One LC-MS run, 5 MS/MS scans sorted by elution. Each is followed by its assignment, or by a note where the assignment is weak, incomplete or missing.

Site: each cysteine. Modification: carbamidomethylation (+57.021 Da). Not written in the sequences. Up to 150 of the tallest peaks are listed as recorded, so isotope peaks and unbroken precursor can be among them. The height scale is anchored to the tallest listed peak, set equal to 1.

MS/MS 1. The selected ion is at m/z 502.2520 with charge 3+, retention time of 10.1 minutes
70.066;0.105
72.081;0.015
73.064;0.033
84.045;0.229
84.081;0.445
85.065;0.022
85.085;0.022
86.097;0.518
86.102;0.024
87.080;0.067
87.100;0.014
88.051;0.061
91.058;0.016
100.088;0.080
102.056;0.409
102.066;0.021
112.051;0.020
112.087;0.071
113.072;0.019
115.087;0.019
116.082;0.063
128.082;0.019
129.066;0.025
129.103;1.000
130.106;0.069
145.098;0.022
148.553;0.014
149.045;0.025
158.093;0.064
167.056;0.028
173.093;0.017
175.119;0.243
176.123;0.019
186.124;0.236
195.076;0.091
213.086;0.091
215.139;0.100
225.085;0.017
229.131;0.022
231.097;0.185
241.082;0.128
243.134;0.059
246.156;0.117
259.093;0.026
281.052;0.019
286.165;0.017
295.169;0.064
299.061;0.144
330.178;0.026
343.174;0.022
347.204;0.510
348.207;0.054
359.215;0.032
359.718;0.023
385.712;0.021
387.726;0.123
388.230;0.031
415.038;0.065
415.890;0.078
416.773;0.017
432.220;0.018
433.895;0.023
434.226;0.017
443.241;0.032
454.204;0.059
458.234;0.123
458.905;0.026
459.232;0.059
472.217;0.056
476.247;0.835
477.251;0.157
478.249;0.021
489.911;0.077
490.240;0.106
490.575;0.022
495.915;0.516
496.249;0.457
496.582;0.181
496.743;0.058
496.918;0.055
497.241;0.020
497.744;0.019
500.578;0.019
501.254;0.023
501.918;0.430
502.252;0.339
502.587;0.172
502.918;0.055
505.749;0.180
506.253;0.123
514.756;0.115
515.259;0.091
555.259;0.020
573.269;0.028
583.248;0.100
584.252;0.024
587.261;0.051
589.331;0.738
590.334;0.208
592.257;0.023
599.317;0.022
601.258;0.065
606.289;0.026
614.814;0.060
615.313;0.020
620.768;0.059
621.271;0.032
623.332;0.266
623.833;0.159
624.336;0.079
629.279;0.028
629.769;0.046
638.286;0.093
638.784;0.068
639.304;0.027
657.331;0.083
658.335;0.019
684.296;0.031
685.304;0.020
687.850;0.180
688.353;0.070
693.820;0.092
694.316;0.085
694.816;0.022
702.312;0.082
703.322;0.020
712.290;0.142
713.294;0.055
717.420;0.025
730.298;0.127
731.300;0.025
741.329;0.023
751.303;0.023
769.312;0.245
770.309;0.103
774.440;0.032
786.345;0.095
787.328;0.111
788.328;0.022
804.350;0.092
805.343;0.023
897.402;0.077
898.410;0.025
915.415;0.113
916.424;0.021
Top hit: not identified
Several fragments fit a peptide of similar m/z: EEGREEGKLETAR, 3+, precursor 501.92. Ions: y1 175.119, y2 246.156, b2 259.093, y3 347.204, b4 472.217, y4 476.247, y5 589.331, b5 601.258, y6 717.420, b6 730.298, y7 774.440, b7 787.328, b8 915.415

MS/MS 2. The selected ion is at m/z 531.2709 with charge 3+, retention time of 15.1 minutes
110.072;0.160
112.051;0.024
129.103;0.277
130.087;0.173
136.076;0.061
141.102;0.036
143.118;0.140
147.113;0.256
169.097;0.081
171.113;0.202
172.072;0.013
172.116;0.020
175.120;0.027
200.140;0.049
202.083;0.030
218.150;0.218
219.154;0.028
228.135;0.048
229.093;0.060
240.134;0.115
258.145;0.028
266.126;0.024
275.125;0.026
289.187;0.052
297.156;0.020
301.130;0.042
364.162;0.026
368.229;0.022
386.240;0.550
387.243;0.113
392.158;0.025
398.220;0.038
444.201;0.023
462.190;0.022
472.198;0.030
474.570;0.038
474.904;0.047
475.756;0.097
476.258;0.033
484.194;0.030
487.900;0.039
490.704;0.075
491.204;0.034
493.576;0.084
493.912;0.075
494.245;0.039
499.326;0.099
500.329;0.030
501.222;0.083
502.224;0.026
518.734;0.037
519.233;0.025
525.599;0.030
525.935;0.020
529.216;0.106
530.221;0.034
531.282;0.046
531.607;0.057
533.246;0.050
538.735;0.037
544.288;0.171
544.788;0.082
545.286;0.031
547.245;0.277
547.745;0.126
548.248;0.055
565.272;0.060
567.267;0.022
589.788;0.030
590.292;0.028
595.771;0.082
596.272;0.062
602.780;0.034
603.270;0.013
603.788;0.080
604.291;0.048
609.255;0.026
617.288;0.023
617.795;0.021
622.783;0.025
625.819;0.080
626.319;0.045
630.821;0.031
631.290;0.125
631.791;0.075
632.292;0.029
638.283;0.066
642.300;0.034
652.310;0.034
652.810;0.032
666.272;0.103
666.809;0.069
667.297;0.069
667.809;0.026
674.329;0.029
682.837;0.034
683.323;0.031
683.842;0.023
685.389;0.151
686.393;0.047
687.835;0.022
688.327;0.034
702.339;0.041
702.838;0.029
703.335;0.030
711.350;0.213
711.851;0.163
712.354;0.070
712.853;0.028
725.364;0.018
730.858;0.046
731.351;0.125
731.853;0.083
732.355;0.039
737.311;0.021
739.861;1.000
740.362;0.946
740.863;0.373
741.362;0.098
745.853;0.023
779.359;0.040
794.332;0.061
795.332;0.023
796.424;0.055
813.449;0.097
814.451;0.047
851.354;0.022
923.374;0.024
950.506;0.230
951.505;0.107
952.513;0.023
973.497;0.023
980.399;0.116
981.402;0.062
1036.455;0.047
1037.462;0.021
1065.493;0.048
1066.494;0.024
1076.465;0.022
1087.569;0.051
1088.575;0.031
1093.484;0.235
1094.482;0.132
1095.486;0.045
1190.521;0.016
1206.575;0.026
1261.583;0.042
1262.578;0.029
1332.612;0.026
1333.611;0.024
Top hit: no peptide assigned

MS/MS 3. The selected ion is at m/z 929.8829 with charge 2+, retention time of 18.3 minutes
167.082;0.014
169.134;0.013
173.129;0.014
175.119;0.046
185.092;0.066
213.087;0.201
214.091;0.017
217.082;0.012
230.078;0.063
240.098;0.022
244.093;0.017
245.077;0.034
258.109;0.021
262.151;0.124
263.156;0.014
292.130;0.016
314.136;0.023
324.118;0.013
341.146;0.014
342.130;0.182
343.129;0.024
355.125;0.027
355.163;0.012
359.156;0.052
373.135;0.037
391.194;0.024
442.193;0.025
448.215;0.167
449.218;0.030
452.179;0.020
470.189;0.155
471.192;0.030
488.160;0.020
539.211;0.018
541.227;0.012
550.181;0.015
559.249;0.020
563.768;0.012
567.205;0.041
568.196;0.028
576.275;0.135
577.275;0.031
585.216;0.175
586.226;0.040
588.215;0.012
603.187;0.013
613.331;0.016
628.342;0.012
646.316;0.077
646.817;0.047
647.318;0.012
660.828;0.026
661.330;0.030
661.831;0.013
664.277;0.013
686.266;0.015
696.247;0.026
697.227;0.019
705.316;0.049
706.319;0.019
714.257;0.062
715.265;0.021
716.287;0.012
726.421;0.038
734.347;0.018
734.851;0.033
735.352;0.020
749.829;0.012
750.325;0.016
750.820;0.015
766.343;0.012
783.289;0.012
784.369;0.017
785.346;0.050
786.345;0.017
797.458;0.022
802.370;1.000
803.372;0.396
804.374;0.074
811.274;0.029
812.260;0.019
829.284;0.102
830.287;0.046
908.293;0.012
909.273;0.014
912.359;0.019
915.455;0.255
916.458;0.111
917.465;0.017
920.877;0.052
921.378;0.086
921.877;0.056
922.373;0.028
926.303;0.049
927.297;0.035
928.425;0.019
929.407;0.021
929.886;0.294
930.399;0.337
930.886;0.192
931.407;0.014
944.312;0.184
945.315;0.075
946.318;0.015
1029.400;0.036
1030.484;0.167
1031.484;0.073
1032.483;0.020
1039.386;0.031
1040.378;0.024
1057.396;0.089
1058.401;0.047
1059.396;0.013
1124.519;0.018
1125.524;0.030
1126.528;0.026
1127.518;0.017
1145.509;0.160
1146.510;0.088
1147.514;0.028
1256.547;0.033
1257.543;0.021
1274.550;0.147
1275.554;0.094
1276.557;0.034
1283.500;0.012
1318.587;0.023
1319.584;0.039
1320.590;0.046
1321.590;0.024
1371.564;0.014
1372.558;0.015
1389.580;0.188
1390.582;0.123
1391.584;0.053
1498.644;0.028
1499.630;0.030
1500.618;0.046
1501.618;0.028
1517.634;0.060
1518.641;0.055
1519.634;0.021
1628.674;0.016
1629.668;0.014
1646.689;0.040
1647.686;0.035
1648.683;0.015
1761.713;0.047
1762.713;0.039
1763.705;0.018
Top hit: unknown

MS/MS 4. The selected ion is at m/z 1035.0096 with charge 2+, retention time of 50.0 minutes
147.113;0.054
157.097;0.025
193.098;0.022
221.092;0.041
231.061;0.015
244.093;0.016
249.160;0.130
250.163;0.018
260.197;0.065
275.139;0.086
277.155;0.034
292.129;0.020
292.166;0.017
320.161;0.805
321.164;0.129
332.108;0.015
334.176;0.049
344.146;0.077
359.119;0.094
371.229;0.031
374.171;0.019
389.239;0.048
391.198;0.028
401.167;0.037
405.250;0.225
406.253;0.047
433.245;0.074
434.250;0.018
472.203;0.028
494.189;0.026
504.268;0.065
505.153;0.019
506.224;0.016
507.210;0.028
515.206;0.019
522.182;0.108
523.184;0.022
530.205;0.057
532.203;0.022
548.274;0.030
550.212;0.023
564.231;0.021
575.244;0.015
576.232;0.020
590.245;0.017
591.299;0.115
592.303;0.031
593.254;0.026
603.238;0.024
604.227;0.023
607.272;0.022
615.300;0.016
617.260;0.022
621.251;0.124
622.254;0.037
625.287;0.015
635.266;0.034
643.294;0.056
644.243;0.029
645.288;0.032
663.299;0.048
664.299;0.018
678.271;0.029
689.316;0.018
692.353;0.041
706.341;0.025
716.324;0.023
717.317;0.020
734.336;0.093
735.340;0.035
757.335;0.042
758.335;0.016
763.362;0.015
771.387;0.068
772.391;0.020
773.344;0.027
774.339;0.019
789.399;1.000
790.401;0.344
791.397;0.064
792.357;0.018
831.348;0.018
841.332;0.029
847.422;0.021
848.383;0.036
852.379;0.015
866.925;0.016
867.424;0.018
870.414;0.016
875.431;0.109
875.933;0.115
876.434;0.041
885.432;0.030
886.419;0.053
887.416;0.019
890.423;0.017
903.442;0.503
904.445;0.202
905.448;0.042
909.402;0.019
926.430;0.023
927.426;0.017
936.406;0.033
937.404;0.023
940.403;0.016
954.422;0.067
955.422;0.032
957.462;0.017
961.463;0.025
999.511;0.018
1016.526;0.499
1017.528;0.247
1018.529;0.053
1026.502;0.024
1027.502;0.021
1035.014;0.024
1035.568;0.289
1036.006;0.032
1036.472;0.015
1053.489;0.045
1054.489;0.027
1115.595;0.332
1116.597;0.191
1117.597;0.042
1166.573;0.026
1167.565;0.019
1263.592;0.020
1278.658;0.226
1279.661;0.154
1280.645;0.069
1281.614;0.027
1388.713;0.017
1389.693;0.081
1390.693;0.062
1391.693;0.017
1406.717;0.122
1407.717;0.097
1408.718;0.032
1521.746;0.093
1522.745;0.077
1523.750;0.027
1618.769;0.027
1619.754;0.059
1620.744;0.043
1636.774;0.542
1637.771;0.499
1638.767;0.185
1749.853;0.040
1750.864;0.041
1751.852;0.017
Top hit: no confident match
Several fragments fit a peptide of similar m/z: VGYINDQYVLNPTSDELK, 2+, precursor 1034.51. Ions: y1 147.113, b2 157.097, y2 260.197, b3 320.161, y3 389.239, b4 433.245, y4 504.268, y5 591.299, y6 692.353, y7 789.399, y8 903.442, y9 1016.526, y10 1115.595, y11 1278.658, y12 1406.717, y13 1521.746

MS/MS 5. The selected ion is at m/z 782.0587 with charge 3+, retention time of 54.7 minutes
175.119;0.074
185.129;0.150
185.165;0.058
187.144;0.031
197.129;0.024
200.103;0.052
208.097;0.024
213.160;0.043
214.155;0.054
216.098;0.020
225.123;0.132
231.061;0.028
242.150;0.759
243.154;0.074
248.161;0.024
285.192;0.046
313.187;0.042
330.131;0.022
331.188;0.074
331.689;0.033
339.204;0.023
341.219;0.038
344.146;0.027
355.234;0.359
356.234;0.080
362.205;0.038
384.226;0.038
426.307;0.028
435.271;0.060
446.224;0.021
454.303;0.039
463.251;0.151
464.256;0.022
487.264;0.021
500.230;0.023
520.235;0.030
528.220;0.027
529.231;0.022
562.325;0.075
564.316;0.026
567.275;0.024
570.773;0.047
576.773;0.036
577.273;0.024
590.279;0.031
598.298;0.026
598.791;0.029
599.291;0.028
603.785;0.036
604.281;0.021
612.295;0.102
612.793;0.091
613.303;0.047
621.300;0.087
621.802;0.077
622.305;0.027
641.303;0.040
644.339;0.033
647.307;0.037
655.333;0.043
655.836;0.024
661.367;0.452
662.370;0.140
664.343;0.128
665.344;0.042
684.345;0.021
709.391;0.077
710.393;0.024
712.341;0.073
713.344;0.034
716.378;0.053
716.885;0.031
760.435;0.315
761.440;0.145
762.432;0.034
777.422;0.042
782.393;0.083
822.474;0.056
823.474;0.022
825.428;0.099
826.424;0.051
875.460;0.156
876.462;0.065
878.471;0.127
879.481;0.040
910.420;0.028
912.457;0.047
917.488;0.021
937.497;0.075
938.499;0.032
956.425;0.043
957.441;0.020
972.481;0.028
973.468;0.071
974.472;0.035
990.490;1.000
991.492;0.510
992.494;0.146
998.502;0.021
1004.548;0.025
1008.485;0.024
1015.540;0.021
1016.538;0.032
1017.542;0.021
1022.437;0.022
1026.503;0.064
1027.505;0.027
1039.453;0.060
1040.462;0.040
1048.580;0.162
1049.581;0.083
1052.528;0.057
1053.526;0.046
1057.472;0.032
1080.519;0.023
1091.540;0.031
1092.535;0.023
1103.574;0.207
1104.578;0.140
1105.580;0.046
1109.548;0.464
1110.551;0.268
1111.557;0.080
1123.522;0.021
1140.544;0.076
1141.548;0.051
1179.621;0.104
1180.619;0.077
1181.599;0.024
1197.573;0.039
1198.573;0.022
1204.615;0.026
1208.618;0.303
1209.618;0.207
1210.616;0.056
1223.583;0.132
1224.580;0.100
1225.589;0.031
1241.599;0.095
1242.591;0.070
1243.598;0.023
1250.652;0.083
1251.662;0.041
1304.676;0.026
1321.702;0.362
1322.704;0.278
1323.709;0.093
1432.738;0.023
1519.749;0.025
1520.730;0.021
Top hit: unidentified
Several fragments fit a peptide of similar m/z: IQLVGDDLFVTNTK, 2+, precursor 781.93. Ions: b2 242.150, y2 248.161, b3 355.234, y3 362.205, b4 454.303, y4 463.251, y5 562.325, y6 709.391, y7 822.474, y8 937.497, y9 1052.528, y10 1109.548, y11 1208.618, y12 1321.702

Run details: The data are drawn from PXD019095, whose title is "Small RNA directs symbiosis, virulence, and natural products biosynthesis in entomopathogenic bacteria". Sample: Photorhabdus laumondii. For digestion, trypsin was used. Mass spectrometer used: Q Exactive.